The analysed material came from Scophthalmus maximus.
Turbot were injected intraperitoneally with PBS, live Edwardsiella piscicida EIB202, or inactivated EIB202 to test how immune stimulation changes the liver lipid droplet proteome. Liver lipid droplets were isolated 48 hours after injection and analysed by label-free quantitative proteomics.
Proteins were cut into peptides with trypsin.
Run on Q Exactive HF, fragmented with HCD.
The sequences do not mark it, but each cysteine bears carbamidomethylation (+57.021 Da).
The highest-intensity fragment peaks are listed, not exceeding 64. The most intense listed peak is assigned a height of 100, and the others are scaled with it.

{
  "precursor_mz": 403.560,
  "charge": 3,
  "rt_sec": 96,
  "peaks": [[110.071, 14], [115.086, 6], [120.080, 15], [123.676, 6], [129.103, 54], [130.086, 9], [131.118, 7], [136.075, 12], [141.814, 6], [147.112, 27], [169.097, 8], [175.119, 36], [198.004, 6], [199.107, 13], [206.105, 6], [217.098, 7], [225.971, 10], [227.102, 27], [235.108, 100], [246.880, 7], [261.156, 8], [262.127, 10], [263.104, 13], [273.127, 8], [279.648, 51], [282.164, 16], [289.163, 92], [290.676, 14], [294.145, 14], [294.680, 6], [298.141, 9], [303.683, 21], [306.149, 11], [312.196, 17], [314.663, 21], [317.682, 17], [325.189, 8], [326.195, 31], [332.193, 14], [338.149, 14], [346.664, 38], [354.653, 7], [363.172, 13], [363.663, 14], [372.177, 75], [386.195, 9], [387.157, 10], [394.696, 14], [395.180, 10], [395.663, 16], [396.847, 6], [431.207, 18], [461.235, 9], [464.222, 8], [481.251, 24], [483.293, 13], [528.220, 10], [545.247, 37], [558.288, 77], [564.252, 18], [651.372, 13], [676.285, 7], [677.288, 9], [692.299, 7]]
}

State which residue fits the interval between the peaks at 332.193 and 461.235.
Observed 129.042, residue mass 129.043, matched to glutamate (E).

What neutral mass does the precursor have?
It comes to 1207.658 Da, via (m/z − 1.00728) × 3.

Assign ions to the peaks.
{"558.29": "y5", "129.10": "b2^2", "279.65": "y5^2", "326.20": "b6^2", "147.11": "y1", "317.68": "b6-NH3^2", "282.16": "b5-NH3^2", "290.68": "b5^2", "332.19": "y3", "483.29": "b4", "130.09": "y1-NH3", "298.14": "int EPA", "461.24": "y4", "261.16": "y2"}

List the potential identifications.
KKPEPAPEANK - almost certain, 99%

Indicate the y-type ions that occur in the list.
y1, y2, y3, y4 and y5.

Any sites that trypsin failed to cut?
Number missed: 1, directly after K1.